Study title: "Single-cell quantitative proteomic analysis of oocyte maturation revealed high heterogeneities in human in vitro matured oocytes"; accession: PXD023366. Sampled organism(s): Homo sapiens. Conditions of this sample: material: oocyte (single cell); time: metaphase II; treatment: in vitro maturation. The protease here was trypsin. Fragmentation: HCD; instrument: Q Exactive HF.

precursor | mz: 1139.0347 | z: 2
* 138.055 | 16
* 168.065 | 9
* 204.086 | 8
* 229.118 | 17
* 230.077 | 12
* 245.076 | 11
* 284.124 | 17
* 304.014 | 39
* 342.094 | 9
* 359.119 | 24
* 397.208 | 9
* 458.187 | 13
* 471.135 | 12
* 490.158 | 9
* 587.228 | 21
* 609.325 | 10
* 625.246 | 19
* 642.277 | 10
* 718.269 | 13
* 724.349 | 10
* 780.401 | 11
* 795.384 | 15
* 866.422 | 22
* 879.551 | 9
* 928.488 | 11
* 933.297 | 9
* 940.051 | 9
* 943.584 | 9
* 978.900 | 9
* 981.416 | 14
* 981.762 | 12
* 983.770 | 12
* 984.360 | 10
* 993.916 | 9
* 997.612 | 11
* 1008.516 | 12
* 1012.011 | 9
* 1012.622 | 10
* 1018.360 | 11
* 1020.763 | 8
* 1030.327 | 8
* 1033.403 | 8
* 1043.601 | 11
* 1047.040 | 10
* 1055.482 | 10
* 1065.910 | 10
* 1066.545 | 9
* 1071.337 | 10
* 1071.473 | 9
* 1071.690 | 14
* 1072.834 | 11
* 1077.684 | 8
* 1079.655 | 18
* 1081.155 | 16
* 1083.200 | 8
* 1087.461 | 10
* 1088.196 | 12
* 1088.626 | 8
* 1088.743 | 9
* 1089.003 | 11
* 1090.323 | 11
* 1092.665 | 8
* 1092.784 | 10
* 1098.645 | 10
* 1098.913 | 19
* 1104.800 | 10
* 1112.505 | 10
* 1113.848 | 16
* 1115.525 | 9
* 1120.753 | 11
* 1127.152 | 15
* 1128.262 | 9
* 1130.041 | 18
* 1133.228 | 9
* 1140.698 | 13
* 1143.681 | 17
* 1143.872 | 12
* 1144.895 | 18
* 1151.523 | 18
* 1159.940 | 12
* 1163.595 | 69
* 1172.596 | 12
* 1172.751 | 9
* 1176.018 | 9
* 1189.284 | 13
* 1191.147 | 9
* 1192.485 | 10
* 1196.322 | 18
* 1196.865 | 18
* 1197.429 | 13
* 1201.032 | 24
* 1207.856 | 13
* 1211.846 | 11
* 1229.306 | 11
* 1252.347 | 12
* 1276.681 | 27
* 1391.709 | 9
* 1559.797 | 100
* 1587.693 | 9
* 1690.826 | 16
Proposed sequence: VENDEMPADLPSLAADFVESK [almost certain, 99%]
PTMs: none
Molecular formula: C98H153N23O37S
Calculated mass: 2276.0518 Da
Precursor error: +1.3 ppm
Bond coverage: 12 of 20
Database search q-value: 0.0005
Taxon: Homo sapiens
Measured neutral mass: 2276.055 Da
Peptide ends: one end was not made by the enzyme
Ions assigned: y15 (1559.797), y11 (1163.595), y12 (1276.681), int. END (359.119), y8 (866.422), b5 (587.228), precursor-H2O++ (1130.041), b2 (229.118), int. PAD (284.124), y16 (1690.826), y7 (795.384), b6 (718.269), b4 (458.187), y15++ (780.401), b9-NH3 (984.360), y6 (724.349), y5 (609.325), int. NDEM (490.158), int. PADL (397.208), y13 (1391.709), y10 (1066.545)